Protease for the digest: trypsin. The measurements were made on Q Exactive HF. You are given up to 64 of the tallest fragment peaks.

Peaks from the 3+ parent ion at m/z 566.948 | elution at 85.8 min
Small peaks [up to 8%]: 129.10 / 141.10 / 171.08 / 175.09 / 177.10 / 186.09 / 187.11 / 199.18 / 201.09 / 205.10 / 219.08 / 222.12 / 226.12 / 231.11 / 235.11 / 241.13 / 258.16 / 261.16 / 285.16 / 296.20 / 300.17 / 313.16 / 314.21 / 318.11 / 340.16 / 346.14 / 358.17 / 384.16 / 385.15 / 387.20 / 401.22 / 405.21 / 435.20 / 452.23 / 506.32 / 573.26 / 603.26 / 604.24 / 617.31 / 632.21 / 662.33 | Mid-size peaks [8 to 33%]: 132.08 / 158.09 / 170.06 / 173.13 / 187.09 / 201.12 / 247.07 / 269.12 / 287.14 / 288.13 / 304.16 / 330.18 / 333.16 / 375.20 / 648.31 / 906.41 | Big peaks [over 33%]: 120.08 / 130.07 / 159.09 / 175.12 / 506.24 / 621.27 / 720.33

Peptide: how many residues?
It has 14 residues.

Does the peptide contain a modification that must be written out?
No modification to report.

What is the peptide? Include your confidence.
FGQFSLLWVDMAER
Confidence: very high, 99%
Other possibilities: -

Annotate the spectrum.
120.08 → imm(F)
158.09 → y1-NH3
159.09 → imm(W)
173.13 → internal-SL-CO
175.12 → y1
177.10 → a2
186.09 → internal-GQ
187.09 → b2-H2O
201.09 → internal-AE
201.12 → internal-SL
205.10 → b2
219.08 → internal-DM-CO
235.11 → internal-FS
247.07 → internal-DM
287.14 → y2-NH3
296.20 → internal-SLL-H2O
300.17 → internal-LW
304.16 → y2
314.21 → internal-SLL
318.11 → internal-DMA
333.16 → b3
358.17 → y3-NH3
375.20 → y3
506.24 → y4
604.24 → y5-NH3
621.27 → y5
662.33 → b6-H2O
720.33 → y6
906.41 → y7

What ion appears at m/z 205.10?
What appears at m/z 205.10 is b2, namely the first 2 residues (FG), charge 1+.

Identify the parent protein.
Serine--glyoxylate aminotransferase (SAMN04488557_3114, A0A1I7NRR5, Hyphomicrobium facile), residues 87 to 100; number of other genes with the same peptide: 1.

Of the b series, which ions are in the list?
b2 and b3.

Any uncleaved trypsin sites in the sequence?
No missed cleavages.